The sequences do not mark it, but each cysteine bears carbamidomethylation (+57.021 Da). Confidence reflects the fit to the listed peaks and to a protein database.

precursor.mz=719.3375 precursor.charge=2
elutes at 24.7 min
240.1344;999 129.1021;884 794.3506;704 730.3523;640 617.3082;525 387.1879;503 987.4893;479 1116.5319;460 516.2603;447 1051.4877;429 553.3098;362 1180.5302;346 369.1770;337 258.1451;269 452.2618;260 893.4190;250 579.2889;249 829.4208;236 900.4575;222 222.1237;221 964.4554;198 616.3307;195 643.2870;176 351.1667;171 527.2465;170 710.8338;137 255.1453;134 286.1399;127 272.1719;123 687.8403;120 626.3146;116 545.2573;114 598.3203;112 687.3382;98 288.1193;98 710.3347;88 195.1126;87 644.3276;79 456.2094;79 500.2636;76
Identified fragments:
272.1719	y2
500.2636	y4
893.4190	y7
964.4554	y8
1051.4877	y9
1180.5302	y10
258.1451	b2
387.1879	b3
545.2573	b5
255.1453	y2-NH3
240.1344	b2-H2O
369.1770	b3-H2O
456.2094	b4-H2O
527.2465	b5-H2O
710.3347	p-H2O++
288.1193	int. ESA
710.8338	p-H2O++ isotope
Possible identities:
#1 EKESAEYTPMPR (0.75)

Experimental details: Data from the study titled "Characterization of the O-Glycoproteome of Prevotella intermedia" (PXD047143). Organism: Prevotella intermedia ATCC 25611 = DSM 20706. Experimental condition: strain: ATCC 25611. Proteolysis: trypsin. The instrument in this experiment was Orbitrap Fusion Lumos.